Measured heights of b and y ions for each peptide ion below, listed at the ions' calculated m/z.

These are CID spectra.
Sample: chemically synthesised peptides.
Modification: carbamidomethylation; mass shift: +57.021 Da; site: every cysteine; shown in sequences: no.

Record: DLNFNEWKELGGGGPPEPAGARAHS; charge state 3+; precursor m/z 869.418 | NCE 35
1840.850 | 2 <b17>
1687.851 | 1 <y18>
1614.755 | 1 <b15>
1559.756 | 1 <y17>
1517.702 | 16 <b14>
1460.680 | 3 <b13>
1430.714 | 1 <y16>
1403.659 | 4 <b12>
1346.638 | 5 <b11>
1317.629 | 6 <y15>
1289.616 | 13 <b10>
1260.608 | 4 <y14>
1203.587 | 4 <y13>
1176.532 | 13 <b9>
1147.053 | 7 <b22^2>
1146.565 | 7 <y12>
1132.546 | 42 <y22^2>
1089.544 | 19 <y11>
1069.003 | 2 <b21^2>
1059.012 | 51 <y21^2>
1047.489 | 3 <b8>
1033.484 | 3 <b20^2>
1001.990 | 24 <y20^2>
992.491 | 40 <y10>
969.455 | 2 <b18^2>
937.469 | 42 <y19^2>
919.394 | 10 <b7>
895.438 | 8 <y9>
856.407 | 5 <b16^2>
844.429 | 25 <y18^2>
807.881 | 6 <b15^2>
780.382 | 13 <y17^2>
766.395 | 99 <y8>
759.355 | 13 <b14^2>
733.315 | 12 <b6>
730.844 | 5 <b13^2>
715.860 | 12 <y16^2>
702.333 | 5 <b12^2>
669.343 | 7 <y7>
659.318 | 32 <y15^2>
645.312 | 3 <b10^2>
630.808 | 13 <y14^2>
604.273 | 4 <b5>
602.297 | 10 <y13^2>
598.306 | 15 <y6>
573.786 | 9 <y12^2>
545.275 | 100 <y11^2>
541.284 | 4 <y5>
524.248 | 3 <b8^2>
496.749 | 4 <y10^2>
490.230 | 6 <b4>
470.247 | 4 <y4>
448.223 | 1 <y9^2>
383.701 | 18 <y8^2>
343.161 | 7 <b3>
335.175 | 1 <y7^2>
314.146 | 2 <y3>
271.146 | 1 <y5^2>
243.109 | 1 <y2>

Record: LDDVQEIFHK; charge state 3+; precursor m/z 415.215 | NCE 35
900.494 | 1 <y7>
813.399 | 1 <b7>
801.425 | 1 <y6>
700.315 | 5 <b6>
673.367 | 4 <y5>
571.272 | 3 <b5>
565.777 | 100 <y9^2>
549.267 | 1 <b9^2>
544.324 | 3 <y4>
508.264 | 73 <y8^2>
450.751 | 10 <y7^2>
443.214 | 3 <b4>
431.240 | 8 <y3>
401.216 | 3 <y6^2>
344.145 | 4 <b3>
337.187 | 2 <y5^2>
284.172 | 1 <y2>
272.666 | 2 <y4^2>
229.118 | 16 <b2>
216.124 | 1 <y3^2>
147.113 | 1 <y1>

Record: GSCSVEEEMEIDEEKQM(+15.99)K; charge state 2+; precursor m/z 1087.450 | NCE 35
1880.752 | 16 <b16>
1782.777 | 13 <y14>
1752.694 | 7 <b15>
1683.709 | 28 <y13>
1624.599 | 11 <b14>
1554.666 | 65 <y12>
1425.624 | 24 <y11>
1366.514 | 42 <b12>
1296.581 | 44 <y10>
1251.487 | 21 <b11>
1165.541 | 51 <y9>
1138.403 | 21 <b10>
1036.498 | 100 <y8>
1015.424 | 53 <y16^2>
935.408 | 26 <y15^2>
923.414 | 79 <y7>
891.892 | 8 <y14^2>
878.320 | 22 <b8>
842.358 | 58 <y13^2>
808.387 | 87 <y6>
777.837 | 16 <y12^2>
713.315 | 21 <y11^2>
679.344 | 26 <y5>
648.794 | 8 <y10^2>
583.274 | 13 <y9^2>
550.302 | 30 <y4>
422.207 | 4 <y3>
392.123 | 4 <b4>

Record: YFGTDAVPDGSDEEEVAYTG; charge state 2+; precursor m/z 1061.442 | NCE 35
1945.797 | 1 <b18>
1782.734 | 20 <b17>
1711.697 | 14 <b16>
1653.676 | 2 <y16>
1612.629 | 5 <b15>
1483.586 | 2 <b14>
1467.612 | 6 <y14>
1368.544 | 100 <y13>
1354.543 | 1 <b13>
1225.501 | 1 <b12>
1156.464 | 1 <y11>
1023.442 | 6 <b10>
966.420 | 4 <b9>
897.384 | 1 <y8>
768.341 | 1 <y7>
754.341 | 78 <b7>
655.272 | 2 <b6>
639.298 | 1 <y6>
584.235 | 4 <b5>
510.256 | 2 <y5>
469.208 | 1 <b4>
411.187 | 2 <y4>
340.150 | 2 <y3>

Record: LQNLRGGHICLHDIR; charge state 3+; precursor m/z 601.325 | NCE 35
1262.679 | 1 <b11>
1177.589 | 1 <y10>
1149.595 | 1 <b10>
1120.568 | 1 <y9>
1063.547 | 1 <y8>
989.564 | 2 <b9>
926.488 | 2 <y7>
876.480 | 4 <b8>
844.942 | 1 <y14^2>
814.428 | 4 <b14^2>
813.404 | 5 <y6>
780.912 | 8 <y13^2>
757.886 | 100 <b13^2>
739.421 | 1 <b7>
723.891 | 1 <y12^2>
700.372 | 3 <b12^2>
682.399 | 1 <b6>
667.349 | 1 <y11^2>
653.373 | 2 <y5>
631.843 | 2 <b11^2>
625.378 | 1 <b5>
589.298 | 2 <y10^2>
575.301 | 4 <b10^2>
540.289 | 2 <y4>
532.277 | 1 <y8^2>
495.286 | 3 <b9^2>
469.277 | 1 <b4>
463.747 | 3 <y7^2>
438.744 | 4 <b8^2>
407.205 | 1 <y6^2>
403.230 | 1 <y3>
370.214 | 1 <b7^2>
356.193 | 1 <b3>
341.703 | 1 <b6^2>
327.190 | 1 <y5^2>
313.193 | 1 <b5^2>
288.203 | 31 <y2>
270.648 | 1 <y4^2>
242.150 | 1 <b2>
202.119 | 1 <y3^2>
175.119 | 1 <y1>

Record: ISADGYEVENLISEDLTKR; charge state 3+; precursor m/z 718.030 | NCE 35
1849.870 | 1 <b17>
1520.712 | 1 <b14>
1416.769 | 1 <y12>
1391.669 | 1 <b13>
1317.701 | 1 <y11>
1304.637 | 1 <b12>
1191.553 | 1 <b11>
1188.658 | 1 <y10>
1078.469 | 1 <b10>
1074.615 | 1 <y9>
1020.000 | 58 <y18^2>
976.484 | 100 <y17^2>
964.426 | 1 <b9>
961.531 | 1 <y8>
940.965 | 31 <y16^2>
883.452 | 30 <y15^2>
854.941 | 5 <y14^2>
848.447 | 2 <y7>
835.383 | 1 <b8>
773.410 | 19 <y13^2>
761.415 | 1 <y6>
736.315 | 1 <b7>
708.888 | 9 <y12^2>
659.354 | 5 <y11^2>
632.373 | 1 <y5>
607.272 | 1 <b6>
594.833 | 2 <y10^2>
517.346 | 1 <y4>
481.269 | 1 <y8^2>
444.209 | 1 <b5>
404.262 | 1 <y3>
387.187 | 3 <b4>
381.211 | 1 <y6^2>
316.690 | 1 <y5^2>
272.160 | 1 <b3>
201.123 | 1 <b2>

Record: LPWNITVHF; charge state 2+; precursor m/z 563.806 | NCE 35
1013.520 | 4 <y8>
961.525 | 4 <b8>
916.468 | 21 <y7>
824.466 | 8 <b7>
730.388 | 13 <y6>
725.398 | 1 <b6>
624.350 | 5 <b5>
616.345 | 7 <y5>
511.266 | 6 <b4>
507.264 | 100 <y8^2>
503.261 | 16 <y4>
481.266 | 48 <b8^2>
458.737 | 23 <y7^2>
402.214 | 3 <y3>
397.223 | 15 <b3>
303.145 | 11 <y2>
252.134 | 1 <y4^2>
211.144 | 4 <b2>
166.086 | 4 <y1>

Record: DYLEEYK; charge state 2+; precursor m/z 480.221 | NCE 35
844.409 | 1 <y6>
813.330 | 2 <b6>
681.345 | 100 <y5>
650.267 | 3 <b5>
568.261 | 39 <y4>
521.224 | 3 <b4>
439.219 | 7 <y3>
422.708 | 2 <y6^2>
392.182 | 13 <b3>
341.176 | 1 <y5^2>
310.176 | 6 <y2>
284.634 | 1 <y4^2>
279.098 | 33 <b2>
147.113 | 1 <y1>

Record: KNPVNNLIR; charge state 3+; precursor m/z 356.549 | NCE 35
780.436 | 1 <b7>
728.441 | 1 <y6>
667.352 | 16 <b6>
629.373 | 4 <y5>
553.309 | 4 <b5>
515.330 | 10 <y4>
470.272 | 2 <y8^2>
447.264 | 4 <b8^2>
439.266 | 12 <b4>
413.251 | 4 <y7^2>
401.287 | 14 <y3>
390.722 | 100 <b7^2>
340.198 | 4 <b3>
334.180 | 19 <b6^2>
315.190 | 8 <y5^2>
288.203 | 79 <y2>
277.158 | 10 <b5^2>
258.169 | 4 <y4^2>
243.145 | 2 <b2>
220.137 | 16 <b4^2>
201.147 | 3 <y3^2>
175.119 | 8 <y1>
144.605 | 1 <y2^2>
122.076 | 1 <b2^2>

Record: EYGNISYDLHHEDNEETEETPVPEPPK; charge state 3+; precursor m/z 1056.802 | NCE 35
1976.872 | 1 <y17>
1945.783 | 1 <b16>
1839.813 | 3 <y16>
1816.741 | 1 <b15>
1710.771 | 6 <y15>
1595.744 | 9 <y14>
1573.655 | 1 <b13>
1481.701 | 5 <y13>
1458.628 | 2 <b12>
1438.646 | 12 <y25^2>
1414.594 | 57 <b24^2>
1410.136 | 2 <y24^2>
1353.114 | 28 <y23^2>
1352.658 | 28 <y12>
1350.073 | 4 <b23^2>
1329.586 | 2 <b11>
1301.546 | 55 <b22^2>
1296.572 | 100 <y22^2>
1253.056 | 22 <y21^2>
1252.012 | 1 <b21^2>
1223.615 | 37 <y11>
1203.486 | 37 <b20^2>
1192.527 | 6 <b10>
1171.525 | 26 <y20^2>
1152.962 | 40 <b19^2>
1122.568 | 27 <y10>
1114.011 | 23 <y19^2>
1088.441 | 11 <b18^2>
1023.919 | 17 <b17^2>
993.525 | 33 <y9>
988.940 | 18 <y17^2>
973.395 | 25 <b16^2>
942.384 | 7 <b8>
920.410 | 1 <y16^2>
908.874 | 16 <b15^2>
864.483 | 39 <y8>
855.889 | 1 <y15^2>
844.353 | 9 <b14^2>
827.357 | 4 <b7>
798.375 | 1 <y14^2>
787.331 | 6 <b13^2>
763.435 | 62 <y7>
741.354 | 2 <y13^2>
729.818 | 7 <b12^2>
666.382 | 1 <y6>
665.297 | 1 <b11^2>
664.294 | 2 <b6>
612.311 | 1 <y11^2>
577.262 | 3 <b5>
567.314 | 33 <y5>
470.261 | 2 <y4>
464.178 | 1 <b4>
341.218 | 26 <y3>